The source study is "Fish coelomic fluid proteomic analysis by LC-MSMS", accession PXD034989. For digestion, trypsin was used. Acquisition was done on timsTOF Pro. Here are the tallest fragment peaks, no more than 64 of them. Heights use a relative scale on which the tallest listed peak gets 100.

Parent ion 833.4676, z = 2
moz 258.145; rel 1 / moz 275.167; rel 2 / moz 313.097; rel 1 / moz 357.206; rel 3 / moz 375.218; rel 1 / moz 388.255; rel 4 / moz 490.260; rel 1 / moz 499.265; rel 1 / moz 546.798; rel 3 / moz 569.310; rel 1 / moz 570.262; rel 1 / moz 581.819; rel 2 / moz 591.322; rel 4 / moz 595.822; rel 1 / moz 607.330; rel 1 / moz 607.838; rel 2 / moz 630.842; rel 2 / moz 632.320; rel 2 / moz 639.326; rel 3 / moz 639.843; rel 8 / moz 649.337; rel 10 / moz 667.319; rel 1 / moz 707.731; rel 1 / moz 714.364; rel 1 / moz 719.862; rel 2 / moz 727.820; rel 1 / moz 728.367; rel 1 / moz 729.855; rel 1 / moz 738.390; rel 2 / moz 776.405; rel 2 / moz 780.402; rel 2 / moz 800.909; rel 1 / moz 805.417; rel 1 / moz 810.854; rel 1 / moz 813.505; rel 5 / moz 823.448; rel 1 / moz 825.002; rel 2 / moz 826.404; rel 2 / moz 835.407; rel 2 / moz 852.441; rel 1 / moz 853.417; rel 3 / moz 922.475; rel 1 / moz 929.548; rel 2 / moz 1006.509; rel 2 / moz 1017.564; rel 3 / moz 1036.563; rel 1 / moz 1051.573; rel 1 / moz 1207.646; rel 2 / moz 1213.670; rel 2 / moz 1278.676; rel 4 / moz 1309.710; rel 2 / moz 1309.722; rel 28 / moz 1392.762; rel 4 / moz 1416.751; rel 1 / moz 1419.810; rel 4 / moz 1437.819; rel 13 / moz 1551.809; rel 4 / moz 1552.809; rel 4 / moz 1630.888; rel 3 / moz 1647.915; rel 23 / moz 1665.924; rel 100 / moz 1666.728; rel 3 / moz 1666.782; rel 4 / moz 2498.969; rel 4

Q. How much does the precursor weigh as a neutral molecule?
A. Result 1664.921 Da; calc: (m/z − 1.00728) × 2.

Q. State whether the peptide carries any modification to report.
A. None to report.

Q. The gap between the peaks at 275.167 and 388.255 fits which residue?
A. The match is leucine or isoleucine (L/I): gap 113.088, residue mass 113.084.

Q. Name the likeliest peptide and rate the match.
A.
* EVKPHFDGIIAAIQK (secure, 99%)

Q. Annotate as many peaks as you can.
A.
ion	m/z
y2-NH3	258.145
y2	275.167
y3	388.255
b5	591.322
b12-H2O²⁺	630.842
b12²⁺	639.843
int(PHFDGI)	667.319
b6	738.390
b7-H2O	835.407
b7	853.417
b11	1207.646
b12	1278.676
y12	1309.722
y13-H2O	1419.810
y13	1437.819
prec	1665.924

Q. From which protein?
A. Apolipoprotein A-I-2-like (LOC113058252, A0A6P6LEJ7, Carassius auratus), residues 238 to 252.

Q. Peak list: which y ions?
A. y2, y3, y12 and y13.

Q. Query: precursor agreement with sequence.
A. Taking 833.4698 as the calculated m/z, the error equals -2.6 ppm.